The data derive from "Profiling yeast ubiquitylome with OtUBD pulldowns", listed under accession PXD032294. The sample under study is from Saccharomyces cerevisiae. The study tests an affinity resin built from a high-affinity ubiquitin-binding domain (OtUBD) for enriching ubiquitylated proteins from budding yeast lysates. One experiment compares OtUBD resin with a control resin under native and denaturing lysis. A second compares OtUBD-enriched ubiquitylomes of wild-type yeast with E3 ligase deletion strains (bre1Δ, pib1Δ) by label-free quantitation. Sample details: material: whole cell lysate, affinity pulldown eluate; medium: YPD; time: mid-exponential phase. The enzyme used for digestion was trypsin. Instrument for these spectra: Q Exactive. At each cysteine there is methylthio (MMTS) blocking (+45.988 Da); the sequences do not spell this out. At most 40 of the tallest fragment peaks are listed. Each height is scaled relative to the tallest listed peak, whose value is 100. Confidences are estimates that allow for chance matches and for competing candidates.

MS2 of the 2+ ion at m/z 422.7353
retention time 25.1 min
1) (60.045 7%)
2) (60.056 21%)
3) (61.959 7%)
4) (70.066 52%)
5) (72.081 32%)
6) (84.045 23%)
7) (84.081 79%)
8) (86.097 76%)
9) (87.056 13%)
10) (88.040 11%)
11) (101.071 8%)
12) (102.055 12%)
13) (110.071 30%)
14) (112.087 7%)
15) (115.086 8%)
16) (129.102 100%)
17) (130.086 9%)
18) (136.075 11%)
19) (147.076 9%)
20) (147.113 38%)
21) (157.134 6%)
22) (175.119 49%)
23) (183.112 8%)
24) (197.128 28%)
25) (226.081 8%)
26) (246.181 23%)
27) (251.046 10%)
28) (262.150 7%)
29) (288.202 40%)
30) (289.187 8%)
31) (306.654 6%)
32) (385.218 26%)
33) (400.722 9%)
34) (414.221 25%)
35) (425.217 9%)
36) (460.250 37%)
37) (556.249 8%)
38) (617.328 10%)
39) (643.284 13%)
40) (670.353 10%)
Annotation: 175.119 [y1] | 262.150 [y2] | 460.250 [y4] | 385.218 [b3] | 670.353 [b6] | 414.221 [precursor-NH3^2+] | 60.045 [immonium S] | 70.066 [immonium P] | 86.097 [immonium L/I] | 88.040 [immonium D] | 112.087 [immonium R-NH3]
Best match: RLDTPSR
Confidence: tentative, 55%
Neutral mass: 843.456 Da